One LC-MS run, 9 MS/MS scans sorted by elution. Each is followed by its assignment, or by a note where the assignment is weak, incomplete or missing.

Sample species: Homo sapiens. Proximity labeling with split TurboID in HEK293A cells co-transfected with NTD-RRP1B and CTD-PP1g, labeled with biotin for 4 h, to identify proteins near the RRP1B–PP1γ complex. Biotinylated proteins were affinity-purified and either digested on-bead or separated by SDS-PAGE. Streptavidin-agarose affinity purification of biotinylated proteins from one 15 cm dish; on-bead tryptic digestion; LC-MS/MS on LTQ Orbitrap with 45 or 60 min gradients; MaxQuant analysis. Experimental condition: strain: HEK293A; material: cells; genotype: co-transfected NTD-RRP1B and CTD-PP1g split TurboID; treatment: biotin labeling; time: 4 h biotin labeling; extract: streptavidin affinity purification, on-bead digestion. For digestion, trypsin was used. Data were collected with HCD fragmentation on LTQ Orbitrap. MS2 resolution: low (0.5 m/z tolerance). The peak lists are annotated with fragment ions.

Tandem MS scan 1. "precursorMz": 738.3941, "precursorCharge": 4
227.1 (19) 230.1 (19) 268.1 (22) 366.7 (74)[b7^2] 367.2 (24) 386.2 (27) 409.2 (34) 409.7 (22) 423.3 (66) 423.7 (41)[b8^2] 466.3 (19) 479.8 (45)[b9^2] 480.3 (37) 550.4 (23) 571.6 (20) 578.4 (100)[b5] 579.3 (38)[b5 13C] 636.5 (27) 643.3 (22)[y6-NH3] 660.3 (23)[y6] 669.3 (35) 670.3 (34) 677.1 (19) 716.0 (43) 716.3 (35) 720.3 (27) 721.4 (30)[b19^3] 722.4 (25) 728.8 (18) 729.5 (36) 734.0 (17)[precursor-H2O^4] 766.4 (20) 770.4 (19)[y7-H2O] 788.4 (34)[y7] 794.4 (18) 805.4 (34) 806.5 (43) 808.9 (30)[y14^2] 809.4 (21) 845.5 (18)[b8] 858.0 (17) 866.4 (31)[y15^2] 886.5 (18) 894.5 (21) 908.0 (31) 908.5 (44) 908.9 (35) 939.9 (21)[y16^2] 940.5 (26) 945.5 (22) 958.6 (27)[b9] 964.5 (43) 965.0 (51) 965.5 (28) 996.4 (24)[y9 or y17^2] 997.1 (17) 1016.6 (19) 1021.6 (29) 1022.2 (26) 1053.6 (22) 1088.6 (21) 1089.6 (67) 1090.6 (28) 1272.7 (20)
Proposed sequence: AVRNHPGLLLM[+15.9949]DTTFRDAHQSLLATR selected as M+1
Confidence: 0.90
Molecular formula: C127H209N41O38S

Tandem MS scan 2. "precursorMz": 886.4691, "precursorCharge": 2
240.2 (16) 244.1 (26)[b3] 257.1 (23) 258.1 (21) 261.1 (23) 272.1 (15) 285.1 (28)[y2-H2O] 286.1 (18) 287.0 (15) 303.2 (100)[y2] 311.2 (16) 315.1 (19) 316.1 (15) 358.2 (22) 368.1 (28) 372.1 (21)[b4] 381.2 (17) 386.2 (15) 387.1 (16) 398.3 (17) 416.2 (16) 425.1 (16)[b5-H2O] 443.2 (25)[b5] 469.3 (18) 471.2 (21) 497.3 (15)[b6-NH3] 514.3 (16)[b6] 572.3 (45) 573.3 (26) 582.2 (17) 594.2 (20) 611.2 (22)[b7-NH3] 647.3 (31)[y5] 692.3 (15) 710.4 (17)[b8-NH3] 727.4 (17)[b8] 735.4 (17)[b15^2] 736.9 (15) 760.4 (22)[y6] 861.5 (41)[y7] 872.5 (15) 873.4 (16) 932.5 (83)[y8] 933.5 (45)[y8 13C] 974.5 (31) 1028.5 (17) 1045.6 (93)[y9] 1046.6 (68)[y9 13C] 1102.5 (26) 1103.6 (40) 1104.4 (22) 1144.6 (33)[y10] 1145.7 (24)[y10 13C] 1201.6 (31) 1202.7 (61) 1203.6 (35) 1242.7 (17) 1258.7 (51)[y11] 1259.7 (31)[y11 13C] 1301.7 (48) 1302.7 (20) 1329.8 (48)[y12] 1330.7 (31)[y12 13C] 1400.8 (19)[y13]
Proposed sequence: GGEQAANVLATITKDQR
Confidence: 0.99
Molecular formula: C73H126N24O27
Peptide ends: one end was not made by the enzyme

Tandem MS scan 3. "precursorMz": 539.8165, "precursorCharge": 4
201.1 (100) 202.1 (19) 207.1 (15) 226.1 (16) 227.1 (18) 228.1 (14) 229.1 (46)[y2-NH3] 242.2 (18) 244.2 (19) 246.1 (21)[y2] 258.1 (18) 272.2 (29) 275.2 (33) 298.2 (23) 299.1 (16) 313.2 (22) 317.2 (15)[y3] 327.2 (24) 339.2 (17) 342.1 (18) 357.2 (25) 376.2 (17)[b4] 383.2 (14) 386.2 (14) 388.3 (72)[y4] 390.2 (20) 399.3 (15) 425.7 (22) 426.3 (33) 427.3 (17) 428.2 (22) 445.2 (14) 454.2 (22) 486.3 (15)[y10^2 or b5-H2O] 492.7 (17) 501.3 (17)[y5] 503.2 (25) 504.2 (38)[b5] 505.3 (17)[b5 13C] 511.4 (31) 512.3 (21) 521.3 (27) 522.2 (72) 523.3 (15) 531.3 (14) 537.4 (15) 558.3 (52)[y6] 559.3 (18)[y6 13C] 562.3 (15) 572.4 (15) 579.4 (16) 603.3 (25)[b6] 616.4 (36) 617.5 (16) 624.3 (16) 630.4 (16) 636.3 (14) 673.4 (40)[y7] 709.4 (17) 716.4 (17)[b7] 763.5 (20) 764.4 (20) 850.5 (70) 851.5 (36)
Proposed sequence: FGGNKVIEKVLIANN[+0.9840]GIAAVK
Confidence: 0.90
Molecular formula: C98H166N26O28

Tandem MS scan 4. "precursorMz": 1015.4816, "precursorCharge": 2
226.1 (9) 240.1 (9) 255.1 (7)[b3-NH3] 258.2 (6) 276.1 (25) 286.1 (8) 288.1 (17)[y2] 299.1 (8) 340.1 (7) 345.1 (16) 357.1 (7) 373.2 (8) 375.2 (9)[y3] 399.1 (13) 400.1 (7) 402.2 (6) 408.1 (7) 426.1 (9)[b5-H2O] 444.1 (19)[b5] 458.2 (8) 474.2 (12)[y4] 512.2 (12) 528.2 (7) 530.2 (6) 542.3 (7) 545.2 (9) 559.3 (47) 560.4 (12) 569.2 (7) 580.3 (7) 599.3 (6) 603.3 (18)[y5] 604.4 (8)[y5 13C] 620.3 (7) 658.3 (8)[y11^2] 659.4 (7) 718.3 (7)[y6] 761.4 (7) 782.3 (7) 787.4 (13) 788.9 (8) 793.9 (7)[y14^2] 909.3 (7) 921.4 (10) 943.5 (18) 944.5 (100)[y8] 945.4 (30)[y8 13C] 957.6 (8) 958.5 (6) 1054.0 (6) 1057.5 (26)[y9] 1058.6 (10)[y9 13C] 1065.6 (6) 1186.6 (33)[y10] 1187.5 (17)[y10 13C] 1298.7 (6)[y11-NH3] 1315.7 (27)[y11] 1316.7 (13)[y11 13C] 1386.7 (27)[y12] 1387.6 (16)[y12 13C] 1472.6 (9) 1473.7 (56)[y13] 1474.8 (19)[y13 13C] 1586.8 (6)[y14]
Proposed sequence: VGDGDLSAEEIPEN[+0.9840]EVSLR
Confidence: 0.98
Molecular formula: C84H136N22O36

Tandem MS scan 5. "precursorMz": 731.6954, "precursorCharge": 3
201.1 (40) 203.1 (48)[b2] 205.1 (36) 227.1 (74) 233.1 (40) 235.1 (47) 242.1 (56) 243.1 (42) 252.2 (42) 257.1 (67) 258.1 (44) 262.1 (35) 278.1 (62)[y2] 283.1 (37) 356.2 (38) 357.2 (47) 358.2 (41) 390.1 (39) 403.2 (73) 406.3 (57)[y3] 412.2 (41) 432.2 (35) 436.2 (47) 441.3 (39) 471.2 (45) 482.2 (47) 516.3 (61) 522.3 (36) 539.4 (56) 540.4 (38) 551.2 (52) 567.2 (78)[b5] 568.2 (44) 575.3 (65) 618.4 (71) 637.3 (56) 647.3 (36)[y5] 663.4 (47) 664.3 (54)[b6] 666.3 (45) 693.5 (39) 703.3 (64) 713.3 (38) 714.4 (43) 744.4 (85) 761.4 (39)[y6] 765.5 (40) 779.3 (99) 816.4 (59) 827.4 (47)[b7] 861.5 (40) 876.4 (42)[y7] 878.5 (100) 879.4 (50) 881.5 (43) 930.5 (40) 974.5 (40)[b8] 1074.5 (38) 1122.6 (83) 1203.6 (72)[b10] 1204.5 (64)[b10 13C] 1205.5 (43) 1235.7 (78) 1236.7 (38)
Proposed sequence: MALNHPYFNDLDNQIKKM selected as M+1
Confidence: 0.99
Molecular formula: C97H150N26O28S2

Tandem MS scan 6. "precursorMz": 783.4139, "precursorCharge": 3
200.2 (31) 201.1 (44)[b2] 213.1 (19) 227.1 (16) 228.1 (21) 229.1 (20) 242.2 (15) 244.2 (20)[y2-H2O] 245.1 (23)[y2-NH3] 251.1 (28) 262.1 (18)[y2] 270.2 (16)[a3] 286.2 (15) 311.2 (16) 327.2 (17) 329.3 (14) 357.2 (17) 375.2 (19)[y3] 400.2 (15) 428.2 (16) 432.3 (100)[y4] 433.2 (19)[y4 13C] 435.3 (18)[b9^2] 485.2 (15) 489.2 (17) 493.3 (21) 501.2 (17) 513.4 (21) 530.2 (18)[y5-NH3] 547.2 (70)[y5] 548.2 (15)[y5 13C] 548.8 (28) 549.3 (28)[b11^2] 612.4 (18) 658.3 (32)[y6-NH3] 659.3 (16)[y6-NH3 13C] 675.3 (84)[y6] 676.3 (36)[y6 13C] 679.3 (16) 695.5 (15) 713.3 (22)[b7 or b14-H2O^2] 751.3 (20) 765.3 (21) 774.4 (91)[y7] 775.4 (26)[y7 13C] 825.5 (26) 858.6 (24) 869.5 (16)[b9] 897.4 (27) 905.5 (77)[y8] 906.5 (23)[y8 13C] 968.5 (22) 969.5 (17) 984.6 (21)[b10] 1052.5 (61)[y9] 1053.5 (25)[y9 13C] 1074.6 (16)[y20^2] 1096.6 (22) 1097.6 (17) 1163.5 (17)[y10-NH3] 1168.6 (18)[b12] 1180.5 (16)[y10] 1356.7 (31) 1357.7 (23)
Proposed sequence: VTPSSKIVGDLAQFMVQN[+0.9840]GLSR
Confidence: 0.95
Molecular formula: C102H170N28O33S

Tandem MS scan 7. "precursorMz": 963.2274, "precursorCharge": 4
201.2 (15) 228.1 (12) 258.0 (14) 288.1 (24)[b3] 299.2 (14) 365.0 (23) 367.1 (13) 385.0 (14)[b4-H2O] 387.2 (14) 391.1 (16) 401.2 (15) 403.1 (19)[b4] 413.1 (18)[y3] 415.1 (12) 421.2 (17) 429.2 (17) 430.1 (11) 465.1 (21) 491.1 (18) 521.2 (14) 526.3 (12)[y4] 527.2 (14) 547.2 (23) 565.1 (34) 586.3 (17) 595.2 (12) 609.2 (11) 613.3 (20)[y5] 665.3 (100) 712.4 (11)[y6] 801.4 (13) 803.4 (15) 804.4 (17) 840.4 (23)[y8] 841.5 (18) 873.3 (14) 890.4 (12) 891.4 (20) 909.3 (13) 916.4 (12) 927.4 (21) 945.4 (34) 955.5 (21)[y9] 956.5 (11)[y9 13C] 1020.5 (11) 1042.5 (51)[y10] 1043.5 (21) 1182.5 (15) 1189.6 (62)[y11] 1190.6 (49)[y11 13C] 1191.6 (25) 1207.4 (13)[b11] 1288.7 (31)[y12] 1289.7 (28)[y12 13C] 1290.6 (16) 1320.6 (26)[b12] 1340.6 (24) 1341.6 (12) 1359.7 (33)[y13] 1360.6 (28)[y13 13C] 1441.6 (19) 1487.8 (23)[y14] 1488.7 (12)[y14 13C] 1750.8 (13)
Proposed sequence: SAEDELAMRGFLQEGDLISAEVQAVFSDGAVSLHTR selected as M+1
Confidence: 0.90
Molecular formula: C165H262N46O58S

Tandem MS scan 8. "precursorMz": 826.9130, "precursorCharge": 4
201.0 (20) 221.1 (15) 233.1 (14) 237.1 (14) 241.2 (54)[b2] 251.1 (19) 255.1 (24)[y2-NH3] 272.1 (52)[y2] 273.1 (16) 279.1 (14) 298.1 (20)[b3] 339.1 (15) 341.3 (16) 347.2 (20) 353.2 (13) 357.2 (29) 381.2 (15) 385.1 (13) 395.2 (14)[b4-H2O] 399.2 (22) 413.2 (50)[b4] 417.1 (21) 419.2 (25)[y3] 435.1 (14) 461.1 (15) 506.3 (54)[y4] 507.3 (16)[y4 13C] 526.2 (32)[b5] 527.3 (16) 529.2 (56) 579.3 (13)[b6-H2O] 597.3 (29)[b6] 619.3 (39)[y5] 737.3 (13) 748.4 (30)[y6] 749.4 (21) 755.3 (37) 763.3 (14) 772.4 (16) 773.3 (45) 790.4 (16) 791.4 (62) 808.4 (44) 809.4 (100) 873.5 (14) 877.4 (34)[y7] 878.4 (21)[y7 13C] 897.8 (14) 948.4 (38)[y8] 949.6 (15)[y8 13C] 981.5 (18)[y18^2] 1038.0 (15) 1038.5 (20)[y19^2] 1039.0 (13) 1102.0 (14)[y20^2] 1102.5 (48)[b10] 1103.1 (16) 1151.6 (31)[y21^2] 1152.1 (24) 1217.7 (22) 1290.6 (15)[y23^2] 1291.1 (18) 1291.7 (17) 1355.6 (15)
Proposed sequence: [+27.9949]-IVGDLAQFMVQNGLSRAEAEAQAEELSFPR
Confidence: 0.85
Molecular formula: C143H226N40O48S

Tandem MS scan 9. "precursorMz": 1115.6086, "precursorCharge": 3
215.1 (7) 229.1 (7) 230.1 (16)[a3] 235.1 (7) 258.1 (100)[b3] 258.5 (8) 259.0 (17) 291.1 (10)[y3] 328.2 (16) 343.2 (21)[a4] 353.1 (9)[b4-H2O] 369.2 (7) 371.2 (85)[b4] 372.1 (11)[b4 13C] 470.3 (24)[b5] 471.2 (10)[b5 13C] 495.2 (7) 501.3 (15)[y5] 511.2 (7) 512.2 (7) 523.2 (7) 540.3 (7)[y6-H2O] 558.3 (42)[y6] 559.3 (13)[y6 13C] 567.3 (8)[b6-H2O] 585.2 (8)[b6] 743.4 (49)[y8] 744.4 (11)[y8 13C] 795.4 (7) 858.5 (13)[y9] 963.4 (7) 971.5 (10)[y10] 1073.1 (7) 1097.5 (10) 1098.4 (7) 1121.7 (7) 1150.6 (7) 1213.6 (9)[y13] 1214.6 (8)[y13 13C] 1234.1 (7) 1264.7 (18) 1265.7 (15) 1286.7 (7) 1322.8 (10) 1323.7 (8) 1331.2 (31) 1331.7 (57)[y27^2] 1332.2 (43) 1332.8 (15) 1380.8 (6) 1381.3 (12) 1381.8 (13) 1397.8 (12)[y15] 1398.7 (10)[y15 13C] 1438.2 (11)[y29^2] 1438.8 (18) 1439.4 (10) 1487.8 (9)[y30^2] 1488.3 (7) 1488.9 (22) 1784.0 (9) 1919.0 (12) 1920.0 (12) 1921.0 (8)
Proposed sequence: [+27.9949]-TGAIVDVPVGEELLGRVVDALGNAIDGKGPIGSK
Confidence: 0.30
Other candidates: T[+27.9949]GAIVDVPVGEELLGRVVDALGNAIDGKGPIGSK (0.05)